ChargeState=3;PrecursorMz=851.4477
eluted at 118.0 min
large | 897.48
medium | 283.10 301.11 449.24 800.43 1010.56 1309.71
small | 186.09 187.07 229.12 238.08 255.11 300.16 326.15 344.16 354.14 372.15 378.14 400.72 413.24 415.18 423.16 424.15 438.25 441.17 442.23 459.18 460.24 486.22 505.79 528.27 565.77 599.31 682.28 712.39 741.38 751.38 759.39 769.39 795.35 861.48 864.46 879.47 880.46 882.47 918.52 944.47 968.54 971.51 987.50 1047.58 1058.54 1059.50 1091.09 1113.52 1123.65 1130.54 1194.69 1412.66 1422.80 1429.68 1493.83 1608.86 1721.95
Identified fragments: 186.09 [internal-NA], 187.07 [b(2)], 229.12 [internal-LD], 283.10 [b(3)-H2O], 300.16 [internal-LDA], 301.11 [b(3)], 344.16 [a(4)], 354.14 [b(4)-H2O], 372.15 [b(4)], 400.72 [y(7)++], 413.24 [internal-LLDA], 415.18 [internal-DALD], 438.25 [internal-PPSR], 441.17 [b(5)-H2O], 442.23 [y(4)-H2O], 449.24 [y(8)++], 459.18 [b(5)], 460.24 [y(4)], 505.79 [y(9)++], 800.43 [y(7)], 861.48 [y(16)++], 879.47 [y(8)-H2O], 880.46 [y(8)-NH3], 897.48 [y(8)], 944.47 [b(10)], 968.54 [y(18)++], 1010.56 [y(9)], 1047.58 [y(20)++], 1059.50 [b(11)], 1091.09 [y(21)++], 1113.52 [b(12)-NH3], 1123.65 [y(10)], 1130.54 [b(12)], 1194.69 [y(11)], 1309.71 [y(12)], 1412.66 [b(15)-NH3], 1422.80 [y(13)], 1429.68 [b(15)], 1493.83 [y(14)], 1608.86 [y(15)], 1721.95 [y(16)]
Match: EGNASGTTLLDALDAILPPSRPTDK
Confidence: 0.99
Mods: none; Formula: C109H182N30O40; Share of listed intensity explained: 84%; Cleavages seen: 16 of 24; Species: Danio rerio

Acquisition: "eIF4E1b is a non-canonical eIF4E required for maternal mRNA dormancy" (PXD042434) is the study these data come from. The biological material was derived from Danio rerio. Enzyme used for proteolysis: trypsin. Frag. method: HCD.